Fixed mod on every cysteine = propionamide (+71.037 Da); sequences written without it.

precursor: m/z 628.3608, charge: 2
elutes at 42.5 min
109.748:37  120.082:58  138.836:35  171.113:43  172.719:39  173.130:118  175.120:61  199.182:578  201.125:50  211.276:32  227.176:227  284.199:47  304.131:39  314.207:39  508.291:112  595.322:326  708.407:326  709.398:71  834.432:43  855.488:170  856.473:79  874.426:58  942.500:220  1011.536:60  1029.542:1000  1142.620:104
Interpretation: LLSSFLSGYLR
Estimated confidence: very strong
Mods: none | Formula: C59H94N14O16 | Mass error: +7.8 ppm | Neutral mass: 1254.707 Da
Fragment matches: 120.082 (imm F), 173.130 (int(LS-CO)), 175.120 (y1), 199.182 (a2), 201.125 (int(LS)), 227.176 (b2), 314.207 (b3), 508.291 (y4), 595.322 (y5), 708.407 (y6), 855.488 (y7), 942.500 (y8), 1011.536 (y9-H2O), 1029.542 (y9), 1142.620 (y10)

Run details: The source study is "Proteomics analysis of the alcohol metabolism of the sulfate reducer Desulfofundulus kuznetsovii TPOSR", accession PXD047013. Organism of origin: Desulfofundulus sp. TPOSR. Experimental condition: strain: TPOSR (DSM 110707); genome: GCF_011393055.1; material: cells; treatment: lactate (20 mM) as electron donor; time: mid-exponential phase. The digestion used trypsin. MS instrument: Orbitrap Exploris 480 | fragmentation: HCD.